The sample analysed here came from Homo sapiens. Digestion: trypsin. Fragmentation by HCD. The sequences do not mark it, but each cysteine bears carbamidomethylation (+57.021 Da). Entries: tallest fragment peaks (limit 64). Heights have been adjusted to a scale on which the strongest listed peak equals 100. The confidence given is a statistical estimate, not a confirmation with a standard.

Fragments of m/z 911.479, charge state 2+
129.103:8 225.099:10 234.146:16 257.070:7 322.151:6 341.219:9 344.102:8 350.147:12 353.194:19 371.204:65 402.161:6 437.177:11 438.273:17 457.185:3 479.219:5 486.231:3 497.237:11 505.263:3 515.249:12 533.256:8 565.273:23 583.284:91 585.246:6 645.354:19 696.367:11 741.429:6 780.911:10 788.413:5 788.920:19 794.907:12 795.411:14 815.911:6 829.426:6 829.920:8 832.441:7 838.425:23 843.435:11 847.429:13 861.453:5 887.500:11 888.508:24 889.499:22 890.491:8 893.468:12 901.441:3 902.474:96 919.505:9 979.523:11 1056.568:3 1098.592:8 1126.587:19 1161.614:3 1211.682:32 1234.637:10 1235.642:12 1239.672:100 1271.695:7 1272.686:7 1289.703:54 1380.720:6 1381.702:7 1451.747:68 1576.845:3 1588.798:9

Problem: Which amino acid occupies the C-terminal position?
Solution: It is lysine (K).

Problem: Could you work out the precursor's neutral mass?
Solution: Subtract 1.00728 from the m/z and multiply the result by 2: 1820.943 Da.

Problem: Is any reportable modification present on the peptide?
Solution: Negative.

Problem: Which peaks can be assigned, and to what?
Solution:
* 234.15 = y2 +SK
* 371.20 = y3 +H
* 486.23 = y4 +D
* 583.28 = y5 +P
* 696.37 = y6 +I
* 979.52 = y9 +PSV
* 1289.70 = y12 +PGR
* 645.35 = y12^2
* 1576.85 = y15 +SSL
* 788.92 = y15^2
* 832.44 = y16^2 +S
* 533.26 = b6
* 843.44 = b9 +PGR
* 1126.59 = b12 +PSV
* 1239.67 = b13 +I
* 1451.75 = b15 +PD
* 1588.80 = b16 +H
* 794.91 = b16^2
* 838.43 = b17^2 +S
* 129.10 = y1-H2O
* 353.19 = y3-H2O
* 565.27 = y5-H2O
* 1271.70 = y12-H2O
* 1272.69 = y12-NH3
* 402.16 = b5-H2O
* 515.25 = b6-H2O
* 505.26 = b11-H2O^2
* 829.43 = b17-H2O^2
* 829.92 = b17-NH3^2
* 1098.59 = a12
* 1211.68 = a13
* 902.47 = precursor-H2O^2
* 225.10 = internal-HS
* 350.15 = internal-PDH
* 437.18 = internal-PDHS
* 795.41 = b16^2 isotope

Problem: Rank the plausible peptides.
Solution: TGSSSLPGRPSVIPDHSK
Estimated confidence: almost certain

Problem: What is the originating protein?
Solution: Ubiquitin carboxyl-terminal hydrolase 36 (USP36, Q9P275), residues 437 to 454.

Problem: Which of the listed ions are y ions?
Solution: y2, y3, y4, y5, y6, y9, y12, y15 and y16.